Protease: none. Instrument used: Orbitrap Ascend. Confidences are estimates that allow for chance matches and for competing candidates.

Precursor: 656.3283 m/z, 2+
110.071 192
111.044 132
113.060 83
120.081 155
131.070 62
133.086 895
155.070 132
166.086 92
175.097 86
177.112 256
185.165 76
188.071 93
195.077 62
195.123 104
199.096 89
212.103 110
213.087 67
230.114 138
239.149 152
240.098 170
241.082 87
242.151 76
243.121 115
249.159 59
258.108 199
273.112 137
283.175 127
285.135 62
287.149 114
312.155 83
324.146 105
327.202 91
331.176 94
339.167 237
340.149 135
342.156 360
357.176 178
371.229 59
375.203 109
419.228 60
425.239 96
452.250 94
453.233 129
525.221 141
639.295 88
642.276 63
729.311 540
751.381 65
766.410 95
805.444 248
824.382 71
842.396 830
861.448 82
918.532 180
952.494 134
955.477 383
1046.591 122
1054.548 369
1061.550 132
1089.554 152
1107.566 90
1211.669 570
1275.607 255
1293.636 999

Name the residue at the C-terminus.
Tryptophan (W).

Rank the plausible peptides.
QEVIISNWHW (confidence 99%)

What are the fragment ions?
110.07 = imm H, 230.11 = a2, 240.10 = b2-H2O, 241.08 = b2-NH3, 258.11 = b2, 324.15 = y2-H2O, 339.17 = b3-H2O, 340.15 = b3-NH3, 342.16 = y2, 357.18 = b3, 452.25 = b4-H2O, 453.23 = b4-NH3, 525.22 = int. SNWH, 642.28 = y4, 729.31 = y5, 766.41 = b7-H2O, 824.38 = y6-H2O, 842.40 = y6, 952.49 = b8-H2O, 955.48 = y7, 1054.55 = y8, 1089.55 = b9-H2O, 1107.57 = b9

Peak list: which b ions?
b2, b3 and b9.